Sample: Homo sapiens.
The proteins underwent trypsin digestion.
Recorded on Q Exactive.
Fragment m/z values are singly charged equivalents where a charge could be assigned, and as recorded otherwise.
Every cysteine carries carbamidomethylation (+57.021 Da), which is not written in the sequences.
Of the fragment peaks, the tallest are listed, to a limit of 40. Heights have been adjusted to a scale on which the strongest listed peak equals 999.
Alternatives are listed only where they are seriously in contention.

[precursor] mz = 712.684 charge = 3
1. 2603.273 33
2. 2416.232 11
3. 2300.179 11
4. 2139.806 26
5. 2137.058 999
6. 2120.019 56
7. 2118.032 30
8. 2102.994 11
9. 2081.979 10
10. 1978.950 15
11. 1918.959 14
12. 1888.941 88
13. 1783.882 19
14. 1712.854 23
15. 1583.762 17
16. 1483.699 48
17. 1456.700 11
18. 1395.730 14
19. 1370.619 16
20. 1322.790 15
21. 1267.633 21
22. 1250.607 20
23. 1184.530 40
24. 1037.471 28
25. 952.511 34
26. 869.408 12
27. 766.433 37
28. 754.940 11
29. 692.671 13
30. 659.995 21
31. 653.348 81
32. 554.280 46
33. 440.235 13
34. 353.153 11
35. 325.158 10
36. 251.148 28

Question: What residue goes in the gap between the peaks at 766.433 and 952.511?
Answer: The gap equals 186.078 and corresponds to tryptophan (W), which has a residue mass of 186.079.

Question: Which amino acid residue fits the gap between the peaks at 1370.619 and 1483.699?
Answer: A residue mass of 113.084, that of leucine or isoleucine (L/I), matches the observed gap of 113.080.

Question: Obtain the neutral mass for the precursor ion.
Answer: The expression (m/z − 1.00728) × 3 evaluates to 2135.030 Da.

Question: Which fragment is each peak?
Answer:
* 440.235 = y3+ +QHR
* 554.280 = y4+ +N
* 653.348 = y5+ +V
* 766.433 = y6+ +L
* 952.511 = y7+ +W
* 1267.633 = y9+ +WE
* 1395.730 = y10+ +K
* 1712.854 = y13+ +DTT
* 1783.882 = y14+ +A
* 659.995 = y16+++ +GH
* 353.153 = b4+
* 869.408 = b9+
* 1184.530 = b11+ +WE
* 1370.619 = b12+ +W
* 1483.699 = b13+ +L
* 1250.607 = y9-NH3+
* 1037.471 = b10-H2O+

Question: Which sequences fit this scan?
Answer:
1. GTGHADTTKWEWLVNQHR (99%)